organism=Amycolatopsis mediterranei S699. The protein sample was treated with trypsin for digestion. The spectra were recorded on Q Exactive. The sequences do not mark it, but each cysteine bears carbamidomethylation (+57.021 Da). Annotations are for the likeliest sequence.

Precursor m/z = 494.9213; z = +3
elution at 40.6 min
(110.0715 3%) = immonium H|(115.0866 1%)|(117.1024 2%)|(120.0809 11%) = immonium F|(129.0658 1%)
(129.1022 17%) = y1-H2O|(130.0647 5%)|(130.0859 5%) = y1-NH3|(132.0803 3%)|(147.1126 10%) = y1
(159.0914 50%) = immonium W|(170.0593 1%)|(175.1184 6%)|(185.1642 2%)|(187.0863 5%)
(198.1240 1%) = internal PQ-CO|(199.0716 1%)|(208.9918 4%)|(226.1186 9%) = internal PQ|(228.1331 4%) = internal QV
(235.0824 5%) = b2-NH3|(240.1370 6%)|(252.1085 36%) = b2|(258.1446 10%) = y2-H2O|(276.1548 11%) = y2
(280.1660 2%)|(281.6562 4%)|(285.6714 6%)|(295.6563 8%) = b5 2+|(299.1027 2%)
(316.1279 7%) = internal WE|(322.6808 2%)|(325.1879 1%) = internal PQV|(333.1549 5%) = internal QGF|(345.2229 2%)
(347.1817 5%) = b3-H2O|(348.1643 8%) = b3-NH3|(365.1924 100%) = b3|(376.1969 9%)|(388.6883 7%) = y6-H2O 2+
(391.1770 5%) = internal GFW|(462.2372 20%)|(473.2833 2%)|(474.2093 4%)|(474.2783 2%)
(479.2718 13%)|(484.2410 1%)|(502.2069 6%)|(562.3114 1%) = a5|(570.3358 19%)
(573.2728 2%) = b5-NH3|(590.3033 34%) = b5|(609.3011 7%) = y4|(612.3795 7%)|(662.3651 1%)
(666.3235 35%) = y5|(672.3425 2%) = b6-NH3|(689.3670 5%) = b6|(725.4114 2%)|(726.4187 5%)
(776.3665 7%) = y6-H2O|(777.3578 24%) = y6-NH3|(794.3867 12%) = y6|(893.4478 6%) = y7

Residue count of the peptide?
Length: 12 residues.

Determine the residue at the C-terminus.
Lysine [K].

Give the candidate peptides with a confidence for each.
NHIPQVQGFWEK, probability 99%

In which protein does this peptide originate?
Hydrolase (RAM_34090, A0A9R0P329), residues 99 to 110.

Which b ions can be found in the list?
b2, b3, b5 and b6.

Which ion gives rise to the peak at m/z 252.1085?
The ion at m/z 252.1085 is b2, corresponding to the first 2 residues (NH), charge 1+.